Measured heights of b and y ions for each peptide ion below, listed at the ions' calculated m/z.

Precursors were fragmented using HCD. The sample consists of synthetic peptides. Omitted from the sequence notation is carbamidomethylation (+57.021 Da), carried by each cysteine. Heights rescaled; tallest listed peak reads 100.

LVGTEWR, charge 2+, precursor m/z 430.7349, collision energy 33
175.119;18 "y1"
213.160;8 "b2"
270.181;1 "b3"
361.198;30 "y2"
490.241;3 "y3"
591.289;5 "y4"
648.310;100 "y5"
747.378;20 "y6"

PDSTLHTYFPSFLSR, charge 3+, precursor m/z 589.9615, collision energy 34
175.119;22 "y1"
213.087;16 "b2"
262.151;6 "y2"
300.119;5 "b3"
326.158;20 "b6++"
353.698;14 "y6++"
375.235;8 "y3"
376.682;20 "b7++"
401.167;5 "b4"
458.214;3 "b8++"
514.251;6 "b5"
522.303;12 "y4"
531.748;3 "b9++"
609.336;31 "y5"
627.817;5 "y10++"
651.310;9 "b6"
706.388;100 "y6"
752.357;7 "b7"
835.912;8 "y14++"
853.457;35 "y7"
915.421;4 "b8"
1016.520;34 "y8"
1117.568;31 "y9"
1254.627;8 "y10"

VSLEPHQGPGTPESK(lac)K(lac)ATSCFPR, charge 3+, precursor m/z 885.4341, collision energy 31
175.119;26 "y1"
187.108;11 "b2"
272.172;83 "y2"
300.192;18 "b3"
419.240;14 "y3"
419.697;1 "y7++"
429.234;9 "b4"
519.755;5 "y8++"
526.287;4 "b5"
552.278;2 "b11++"
600.804;1 "b12++"
619.814;2 "y9++"
663.330;2 "y10++"
663.346;15 "b6"
665.325;1 "b13++"
666.303;1 "y5"
708.841;4 "b14++"
727.851;3 "y11++"
791.405;34 "b7"
808.899;1 "b15++"
848.426;8 "b8"
855.412;5 "y14++"
908.957;2 "b16++"
932.449;3 "y16++"
945.479;5 "b9"
1002.500;3 "b10"
1038.504;1 "y8"
1038.516;100 "b19++"
1103.548;38 "b11"
1178.055;1 "y20++"
1192.065;3 "b21++"
1238.620;7 "y9"
1240.592;2 "b22++"
1278.113;2 "y22++"
1329.643;18 "b13"
1416.675;7 "b14"
1454.694;1 "y11"
1616.792;8 "b15"
1652.795;1 "y13"
1816.908;1 "b16"
1863.891;1 "y16"
1887.945;1 "b17"

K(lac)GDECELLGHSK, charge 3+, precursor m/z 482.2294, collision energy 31
147.113;47 "y1"
214.616;5 "y4++"
234.145;29 "y2"
258.145;13 "b2"
271.158;21 "y5++"
327.700;10 "y6++"
331.626;2 "b5++"
373.172;23 "b3"
428.225;78 "y4"
452.689;1 "b7++"
502.214;29 "b4"
541.309;100 "y5"
622.782;3 "y11++"
649.788;1 "b11++"
654.393;44 "y6"
783.436;7 "y7"

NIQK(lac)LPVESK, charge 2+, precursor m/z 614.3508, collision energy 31
147.113;13 "y1"
228.134;29 "b2"
234.145;18 "y2"
280.158;1 "y5++"
336.700;1 "y6++"
356.193;15 "b3"
363.187;16 "y3"
433.261;1 "b7++"
436.758;1 "y7++"
462.256;6 "y4"
500.787;7 "y8++"
541.298;8 "b9++"
556.309;14 "b4"
559.309;100 "y5"
669.393;6 "b5"
672.393;38 "y6"
766.446;1 "b6"
865.514;1 "b7"
872.509;29 "y7"
1000.567;30 "y8"

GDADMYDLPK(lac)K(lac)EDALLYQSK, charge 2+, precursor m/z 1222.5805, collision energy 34
147.113;46 "y1"
234.145;39 "y2"
244.093;60 "b3"
359.120;53 "b4"
525.267;100 "y4"
638.351;78 "y5"
751.435;37 "y6"
1563.826;48 "y12"

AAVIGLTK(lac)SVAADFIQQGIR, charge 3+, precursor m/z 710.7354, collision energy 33
143.081;22 "b2"
175.119;30 "y1"
242.150;73 "b3"
288.203;8 "y2"
301.174;3 "y5++"
345.224;29 "y3"
355.234;12 "b4"
357.716;3 "y6++"
412.255;21 "b5"
431.251;2 "y7++"
457.271;1 "b9++"
473.283;36 "y4"
524.283;2 "y9++"
525.340;17 "b6"
601.342;100 "y5"
626.387;6 "b7"
714.426;58 "y6"
826.503;8 "b8"
861.494;51 "y7"
913.535;9 "b9"
976.521;66 "y8"
1012.604;5 "b10"
1047.558;65 "y9"
1083.641;4 "b11"
1118.595;76 "y10"
1154.678;2 "b12"
1217.664;16 "y11"
1269.705;4 "b13"
1304.696;33 "y12"
1504.812;3 "y13"
1605.859;2 "y14"

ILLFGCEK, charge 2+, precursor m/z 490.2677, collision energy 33
147.113;17 "y1"
227.175;54 "b2"
276.155;10 "y2"
340.259;4 "b3"
436.186;14 "y3"
493.208;47 "y4"
640.276;68 "y5"
753.360;100 "y6"
866.444;25 "y7"